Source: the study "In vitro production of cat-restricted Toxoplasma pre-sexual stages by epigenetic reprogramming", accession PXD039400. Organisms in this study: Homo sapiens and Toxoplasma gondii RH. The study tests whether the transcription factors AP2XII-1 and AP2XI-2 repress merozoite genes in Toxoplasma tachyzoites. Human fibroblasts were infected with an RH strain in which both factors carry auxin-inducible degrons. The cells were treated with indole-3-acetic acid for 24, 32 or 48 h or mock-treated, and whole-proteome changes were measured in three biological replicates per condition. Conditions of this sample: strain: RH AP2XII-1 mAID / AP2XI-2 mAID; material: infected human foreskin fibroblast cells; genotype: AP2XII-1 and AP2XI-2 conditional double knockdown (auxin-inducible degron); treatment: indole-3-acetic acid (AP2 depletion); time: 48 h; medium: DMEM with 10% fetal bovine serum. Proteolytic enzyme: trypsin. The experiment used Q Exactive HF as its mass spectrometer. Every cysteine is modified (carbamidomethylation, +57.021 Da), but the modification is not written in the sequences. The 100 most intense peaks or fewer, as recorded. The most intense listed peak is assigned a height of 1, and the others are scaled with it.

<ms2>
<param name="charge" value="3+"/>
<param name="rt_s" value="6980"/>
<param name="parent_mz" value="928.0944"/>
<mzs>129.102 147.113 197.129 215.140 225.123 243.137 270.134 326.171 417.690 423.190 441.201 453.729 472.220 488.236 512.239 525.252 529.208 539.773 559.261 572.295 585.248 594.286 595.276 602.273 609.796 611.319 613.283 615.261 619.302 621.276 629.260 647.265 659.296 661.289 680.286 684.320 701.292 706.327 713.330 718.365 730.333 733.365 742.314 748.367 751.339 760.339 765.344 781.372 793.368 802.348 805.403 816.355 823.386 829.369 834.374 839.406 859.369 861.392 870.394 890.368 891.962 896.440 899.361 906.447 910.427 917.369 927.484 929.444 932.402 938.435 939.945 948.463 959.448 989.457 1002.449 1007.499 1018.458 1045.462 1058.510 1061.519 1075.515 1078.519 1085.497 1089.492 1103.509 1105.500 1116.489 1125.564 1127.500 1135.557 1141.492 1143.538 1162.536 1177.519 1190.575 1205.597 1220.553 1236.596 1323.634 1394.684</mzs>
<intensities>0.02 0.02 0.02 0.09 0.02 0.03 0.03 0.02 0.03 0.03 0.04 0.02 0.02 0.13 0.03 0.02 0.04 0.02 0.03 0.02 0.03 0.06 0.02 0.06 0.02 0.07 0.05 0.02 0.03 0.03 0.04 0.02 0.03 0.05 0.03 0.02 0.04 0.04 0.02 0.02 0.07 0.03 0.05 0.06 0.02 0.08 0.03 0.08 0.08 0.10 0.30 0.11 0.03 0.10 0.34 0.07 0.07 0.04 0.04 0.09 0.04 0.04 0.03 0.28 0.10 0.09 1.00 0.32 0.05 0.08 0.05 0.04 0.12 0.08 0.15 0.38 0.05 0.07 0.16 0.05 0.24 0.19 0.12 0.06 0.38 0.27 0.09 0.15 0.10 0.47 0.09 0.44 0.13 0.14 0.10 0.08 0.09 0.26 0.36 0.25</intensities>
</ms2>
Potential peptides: {"ELTDATFEHDTQASTGATTGHW[Dioxidation]FVK": "moderate, 80%"}
Precursor neutral mass: 2781.261 Da
Ions assigned:
147.113	y1
197.129	y3 2+
611.319	y4
805.403	y6
906.447	y7
453.729	y7 2+
1007.499	y8
539.773	y9 2+
1135.557	y10
1236.596	y11
1323.634	y12
1394.684	y13
938.435	y17 2+
1162.536	y21 2+
243.137	b2
730.333	b13 2+
129.102	y1-H2O
594.286	y4-NH3
1061.519	y9-NH3
609.796	y11-H2O 2+
861.392	y16-NH3 2+
225.123	b2-H2O
326.171	b3-H2O
441.201	b4-H2O
512.239	b5-H2O
613.283	b6-H2O
1141.492	b10-H2O
215.140	a2
529.208	internal FEHD
602.273	internal HW[Dioxidation]FV